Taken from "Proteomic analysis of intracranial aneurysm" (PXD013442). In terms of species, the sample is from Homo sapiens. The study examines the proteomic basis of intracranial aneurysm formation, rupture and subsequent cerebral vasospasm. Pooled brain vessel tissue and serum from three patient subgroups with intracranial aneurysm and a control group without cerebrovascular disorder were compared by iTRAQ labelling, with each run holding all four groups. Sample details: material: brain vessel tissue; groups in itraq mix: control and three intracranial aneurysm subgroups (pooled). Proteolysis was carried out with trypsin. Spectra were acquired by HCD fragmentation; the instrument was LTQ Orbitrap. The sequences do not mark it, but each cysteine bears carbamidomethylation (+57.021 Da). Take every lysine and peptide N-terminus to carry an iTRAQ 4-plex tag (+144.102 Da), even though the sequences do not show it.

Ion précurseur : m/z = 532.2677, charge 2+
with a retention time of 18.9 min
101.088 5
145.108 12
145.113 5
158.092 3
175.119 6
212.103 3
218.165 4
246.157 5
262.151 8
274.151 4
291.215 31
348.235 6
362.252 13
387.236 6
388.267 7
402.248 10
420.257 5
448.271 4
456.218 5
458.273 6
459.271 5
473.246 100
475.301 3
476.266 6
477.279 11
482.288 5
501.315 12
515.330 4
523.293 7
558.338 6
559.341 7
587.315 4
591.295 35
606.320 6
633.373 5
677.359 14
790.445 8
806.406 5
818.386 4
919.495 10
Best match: TMVDPNSR, 99%
Mods: only the fixed ones
Elemental formula: C40[13C]3H74N13[15N]O15S
Calculated monoisotopic mass: 1062.5250 Da
Error: -3.9 ppm
Matched intensity: 48%
Backbone bonds with an ion: 5 of 7
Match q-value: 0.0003
Protein: Alpha-parvin (PARVA, Q9NVD7)
Protein's organism: Homo sapiens
Neutral mass: 1062.521 Da
Order not fixed by the main ion series: M2-V3, P5-N6
Fragment matches:
473.246  y(4)
591.295  b(4)
145.108  tag ion
262.151  y(2)
175.119  y(1)
476.266  b(3)
456.218  y(4)-NH3
246.157  b(1)
218.165  a(1)
448.271  a(3)
818.386  y(7)
158.092  y(1)-NH3
212.103  int. PN